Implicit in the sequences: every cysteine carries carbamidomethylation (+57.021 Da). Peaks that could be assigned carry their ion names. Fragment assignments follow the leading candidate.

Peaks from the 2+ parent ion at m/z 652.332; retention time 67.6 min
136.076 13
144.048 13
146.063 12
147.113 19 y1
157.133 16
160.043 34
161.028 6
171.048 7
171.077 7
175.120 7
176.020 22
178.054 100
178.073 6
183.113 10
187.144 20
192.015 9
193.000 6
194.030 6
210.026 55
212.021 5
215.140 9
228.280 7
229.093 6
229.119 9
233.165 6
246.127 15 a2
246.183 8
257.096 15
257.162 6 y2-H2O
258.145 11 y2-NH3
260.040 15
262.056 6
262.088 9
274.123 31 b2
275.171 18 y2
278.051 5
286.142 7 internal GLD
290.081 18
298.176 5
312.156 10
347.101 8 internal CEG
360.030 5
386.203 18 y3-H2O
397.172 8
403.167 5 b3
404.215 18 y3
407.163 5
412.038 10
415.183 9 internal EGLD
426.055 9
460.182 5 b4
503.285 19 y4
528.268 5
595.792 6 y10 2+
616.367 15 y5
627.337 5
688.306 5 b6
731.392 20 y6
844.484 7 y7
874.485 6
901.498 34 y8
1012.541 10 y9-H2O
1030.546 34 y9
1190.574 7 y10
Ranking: {"LCEGLDIVEQK": "99%"}
Mods: only the fixed ones | Formula: C55H94N14O20S | Explained intensity: 38% | Bond coverage: 10 of 10 | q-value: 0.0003 | Order not shown by the fragments: none

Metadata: organism=Temnothorax nylanderi. Enzyme used for proteolysis: trypsin. The spectra come from Q Exactive HF, and fragmentation was by HCD.